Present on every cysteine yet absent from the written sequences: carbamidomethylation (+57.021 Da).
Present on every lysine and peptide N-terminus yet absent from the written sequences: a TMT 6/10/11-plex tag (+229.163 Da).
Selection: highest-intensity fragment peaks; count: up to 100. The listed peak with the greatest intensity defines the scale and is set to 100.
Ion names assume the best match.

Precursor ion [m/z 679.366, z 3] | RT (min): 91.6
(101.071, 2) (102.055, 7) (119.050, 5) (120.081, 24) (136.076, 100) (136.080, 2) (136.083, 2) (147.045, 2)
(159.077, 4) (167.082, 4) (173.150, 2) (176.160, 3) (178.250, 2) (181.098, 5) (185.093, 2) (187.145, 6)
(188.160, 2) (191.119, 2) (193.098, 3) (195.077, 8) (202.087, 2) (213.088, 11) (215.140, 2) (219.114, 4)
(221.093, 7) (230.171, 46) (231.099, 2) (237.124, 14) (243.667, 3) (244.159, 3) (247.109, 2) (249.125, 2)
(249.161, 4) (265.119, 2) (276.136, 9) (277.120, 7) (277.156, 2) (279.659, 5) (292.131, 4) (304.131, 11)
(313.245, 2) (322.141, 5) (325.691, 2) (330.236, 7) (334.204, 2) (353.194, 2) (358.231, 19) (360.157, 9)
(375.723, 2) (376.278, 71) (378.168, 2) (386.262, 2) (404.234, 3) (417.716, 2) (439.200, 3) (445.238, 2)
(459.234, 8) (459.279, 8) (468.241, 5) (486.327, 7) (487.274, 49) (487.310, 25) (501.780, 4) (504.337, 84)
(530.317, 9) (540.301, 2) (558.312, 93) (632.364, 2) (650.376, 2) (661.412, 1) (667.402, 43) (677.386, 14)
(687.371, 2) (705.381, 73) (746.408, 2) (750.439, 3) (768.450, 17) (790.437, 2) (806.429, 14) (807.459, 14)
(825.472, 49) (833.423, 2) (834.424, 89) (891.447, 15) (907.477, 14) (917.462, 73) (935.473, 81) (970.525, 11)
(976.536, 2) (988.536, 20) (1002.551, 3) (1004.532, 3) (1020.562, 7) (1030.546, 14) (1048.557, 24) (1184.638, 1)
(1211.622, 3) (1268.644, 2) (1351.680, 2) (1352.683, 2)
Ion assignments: {"101.07": "Q immonium", "102.06": "E immonium", "120.08": "F immonium", "136.08": "Y immonium", "159.08": "int(GT)", "187.15": "int(TL-CO)", "191.12": "int(AF-CO)", "193.10": "int(YG-CO)", "213.09": "int(ET-H2O)", "215.14": "int(TL)", "219.11": "int(AF)", "221.09": "int(YG)", "230.17": "cleaved tag", "231.10": "int(ET)", "237.12": "int(TY-CO)", "244.16": "y2-NH3^2+", "247.11": "int(TY-H2O)", "249.13": "int(FE-CO)", "249.16": "int(LY-CO)", "265.12": "int(TY)", "277.12": "int(FE)", "277.16": "int(LY)", "292.13": "int(YQ)", "304.13": "int(YGT-H2O)", "322.14": "int(YGT)", "325.69": "y3-NH3^2+", "330.24": "a1", "334.20": "y3^2+", "358.23": "b1", "360.16": "int(FET-H2O)", "375.72": "y4-H2O^2+", "376.28": "y1", "378.17": "int(FET)", "404.23": "y5-H2O^2+", "459.28": "a2", "486.33": "y2-H2O", "487.27": "b2", "487.31": "y2-NH3", "504.34": "y2", "530.32": "a3", "540.30": "b3-H2O", "558.31": "b3", "650.38": "y3-NH3", "667.40": "y3", "677.39": "a4", "687.37": "b4-H2O", "705.38": "b4", "750.44": "y4-H2O", "768.45": "y4", "806.43": "a5", "807.46": "y5-H2O", "825.47": "y5", "834.42": "b5", "907.48": "a6", "917.46": "b6-H2O", "935.47": "b6", "970.53": "y6-H2O", "988.54": "y6", "1020.56": "a7", "1030.55": "b7-H2O", "1048.56": "b7", "1211.62": "b8", "1268.64": "b9", "1351.68": "b10-H2O", "1352.68": "b10-H2O M+1"}
Leading candidate: QEAFETLYGTYQK
Estimated confidence: 99%
Molecular formula: C88[13C]8H144N18[15N]2O28
Bond coverage: 12 of 12
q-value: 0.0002
Protein match: Oligopeptidase F (Dhaf_3050, B8G012)
Stretches of unproven order: none

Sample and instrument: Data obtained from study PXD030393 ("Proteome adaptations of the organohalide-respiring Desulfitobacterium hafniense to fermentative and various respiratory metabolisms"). The analysed material came from Desulfitobacterium hafniense DCB-2. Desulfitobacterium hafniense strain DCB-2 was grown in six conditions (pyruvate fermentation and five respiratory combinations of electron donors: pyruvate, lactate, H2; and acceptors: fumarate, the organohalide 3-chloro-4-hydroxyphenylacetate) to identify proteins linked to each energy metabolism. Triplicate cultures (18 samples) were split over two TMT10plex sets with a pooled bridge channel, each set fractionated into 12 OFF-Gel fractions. Sample details: strain: DCB-2; material: cells; extract: OFF-Gel peptide fraction; fraction: 02. Proteolysis was carried out with trypsin. Mass spectrometer Orbitrap Fusion Lumos, fragmentation HCD.